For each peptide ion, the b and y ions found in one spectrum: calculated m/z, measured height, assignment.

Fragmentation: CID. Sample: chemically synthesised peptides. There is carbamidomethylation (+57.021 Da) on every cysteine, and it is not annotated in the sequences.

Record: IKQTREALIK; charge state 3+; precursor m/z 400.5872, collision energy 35
147.1128 [10] "y1"
185.6261 [2] "b3++"
242.1863 [11] "b2"
260.1969 [1] "y2"
287.1840 [3] "y5++"
314.2005 [1] "b5++"
365.2345 [6] "y6++"
370.2449 [11] "b3"
373.2809 [3] "y3"
378.7218 [5] "b6++"
414.2403 [4] "b7++"
415.7584 [5] "y7++"
444.3181 [2] "y4"
470.7823 [21] "b8++"
471.2926 [29] "b4"
479.7876 [9] "y8++"
527.3244 [27] "b9++"
543.8351 [100] "y9++"
573.3607 [2] "y5"
940.5574 [1] "b8"

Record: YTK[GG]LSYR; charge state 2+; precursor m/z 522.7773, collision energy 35
175.1190 [10] "y1"
265.1183 [24] "b2"
338.1823 [26] "y2"
354.1898 [5] "b5++"
390.7218 [79] "y5++"
425.2143 [73] "y3"
435.7214 [1] "b6++"
441.2456 [52] "y6++"
507.2562 [53] "b3"
538.2984 [100] "y4"
620.3402 [29] "b4"
707.3723 [10] "b5"
780.4363 [98] "y5"
870.4356 [9] "b6"
881.4839 [11] "y6"

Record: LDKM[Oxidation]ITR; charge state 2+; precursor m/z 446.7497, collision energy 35
175.1190 [23] "y1"
229.1183 [8] "b2"
276.1666 [13] "y2"
332.6942 [100] "y5++"
357.2133 [5] "b3"
389.2507 [33] "y3"
390.2076 [56] "y6++"
504.2487 [5] "b4"
536.2861 [44] "y4"
617.3327 [5] "b5"
664.3810 [18] "y5"
718.3804 [5] "b6"
779.4080 [5] "y6"

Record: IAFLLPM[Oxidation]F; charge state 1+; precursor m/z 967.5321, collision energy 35
313.1216 [3] "y2"
332.1969 [2] "b3"
410.1744 [100] "y3"
445.2809 [8] "b4"
523.2585 [9] "y4"
558.3650 [14] "b5"
636.3425 [3] "y5"
655.4178 [5] "b6"
783.4109 [4] "y6"
802.4532 [21] "b7"

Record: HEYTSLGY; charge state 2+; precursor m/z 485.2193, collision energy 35
182.0812 [43] "y1"
239.1026 [56] "y2"
352.1867 [11] "y3"
366.1716 [1] "b6++"
394.6823 [19] "b7++"
430.1721 [2] "b3"
439.2187 [5] "y4"
531.2198 [6] "b4"
540.2664 [2] "y5"
618.2518 [14] "b5"
731.3359 [100] "b6"
788.3574 [95] "b7"

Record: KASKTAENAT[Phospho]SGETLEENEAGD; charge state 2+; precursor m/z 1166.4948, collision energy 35
391.1460 [2] "y4"
415.2664 [11] "b4"
505.1889 [13] "y5"
516.3140 [1] "b5"
585.2635 [5] "b11++"
587.3511 [12] "b6"
678.2956 [8] "b13++"
716.3937 [42] "b7"
728.8194 [8] "b14++"
763.2740 [20] "y7"
785.3615 [2] "b15++"
830.4366 [29] "b8"
849.8828 [6] "b16++"
876.3582 [13] "y8"
901.4738 [53] "b9"
914.4041 [31] "b17++"
977.4058 [46] "y9"
1023.4128 [5] "y19++"
1035.9468 [35] "b19++"
1066.9288 [4] "y20++"
1071.4653 [82] "b20++"
1082.4878 [46] "b10"
1099.9761 [100] "b21++"
1102.4474 [6] "y21++"
1106.4484 [15] "y10"
1226.5413 [16] "b12"
1250.5020 [29] "y12"
1355.5839 [34] "b13"
1431.5159 [2] "y13"
1456.6316 [16] "b14"
1569.7156 [36] "b15"
1616.5959 [19] "y15"
1698.7582 [22] "b16"
1745.6385 [13] "y16"
1816.6757 [6] "y17"
1827.8008 [10] "b17"
1917.7234 [4] "y18"
1941.8438 [4] "b18"

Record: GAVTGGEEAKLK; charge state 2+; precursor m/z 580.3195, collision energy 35
228.1343 [10] "b3"
329.1819 [17] "b4"
386.2034 [3] "b5"
387.7214 [2] "y7++"
388.2918 [5] "y3"
416.2322 [8] "y8++"
443.2249 [2] "b6"
459.3289 [13] "y4"
466.7560 [100] "y9++"
507.2667 [11] "b11++"
516.2902 [76] "y10++"
551.8088 [10] "y11++"
572.2675 [35] "b7"
588.3715 [12] "y5"
701.3101 [4] "b8"
717.4141 [8] "y6"
772.3472 [7] "b9"
774.4356 [33] "y7"
831.4570 [96] "y8"
932.5048 [87] "y9"
1013.5262 [9] "b11"
1031.5731 [10] "y10"

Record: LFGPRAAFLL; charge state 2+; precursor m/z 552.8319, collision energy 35
245.1860 [22] "y2"
261.1598 [18] "b2"
318.1812 [3] "b3"
357.2083 [3] "b7++"
392.2544 [7] "y3"
394.2449 [1] "y7++"
422.7556 [12] "y8++"
430.7425 [29] "b8++"
463.2915 [2] "y4"
487.2845 [100] "b9++"
496.2898 [13] "y9++"
534.3286 [9] "y5"
571.3351 [3] "b5"
642.3722 [3] "b6"
713.4093 [20] "b7"
787.4825 [6] "y7"
844.5040 [48] "y8"
860.4777 [64] "b8"
973.5618 [29] "b9"
991.5724 [2] "y9"

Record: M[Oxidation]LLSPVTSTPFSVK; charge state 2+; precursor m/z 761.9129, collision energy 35
261.1267 [15] "b2"
374.2108 [30] "b3"
433.7346 [2] "y8++"
461.2428 [25] "b4"
531.7951 [3] "y10++"
575.3112 [2] "y11++"
577.3344 [18] "y5"
657.3640 [8] "b6"
678.3821 [9] "y6"
845.4437 [3] "b8"
866.4618 [15] "y8"
946.4914 [6] "b9"
965.5302 [3] "y9"
1062.5830 [100] "y10"
1149.6150 [74] "y11"
1190.6125 [2] "b11"
1262.6991 [19] "y12"
1277.6447 [1] "b12"
1376.7130 [4] "b13"